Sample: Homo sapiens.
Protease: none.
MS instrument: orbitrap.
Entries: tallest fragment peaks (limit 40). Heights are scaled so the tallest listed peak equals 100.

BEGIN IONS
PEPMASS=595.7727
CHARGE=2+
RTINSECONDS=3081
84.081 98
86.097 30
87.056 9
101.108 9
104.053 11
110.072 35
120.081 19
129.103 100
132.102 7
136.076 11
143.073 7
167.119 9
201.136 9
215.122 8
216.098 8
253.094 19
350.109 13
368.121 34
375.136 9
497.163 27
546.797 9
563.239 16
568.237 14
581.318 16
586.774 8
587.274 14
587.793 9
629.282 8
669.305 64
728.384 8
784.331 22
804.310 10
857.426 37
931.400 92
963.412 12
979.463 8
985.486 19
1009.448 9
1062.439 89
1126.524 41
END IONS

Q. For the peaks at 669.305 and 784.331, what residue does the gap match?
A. With a residue mass of 115.027, aspartate (D) matches the gap of 115.026.

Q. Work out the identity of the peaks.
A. 669.31 -> y5+, 784.33 -> y6+, 931.40 -> y7+, 1062.44 -> y8+, 101.11 -> a1+, 84.08 -> imm K-NH3, 104.05 -> imm M, 120.08 -> imm F, 136.08 -> imm Y

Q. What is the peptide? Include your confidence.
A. KMFDERMAY
Reliability: 0.99
Looks chimeric with: SLRSHFEQW (2+), giving 581.32 -> b5+, 728.38 -> b6+, 857.43 -> b7+, 985.49 -> b8+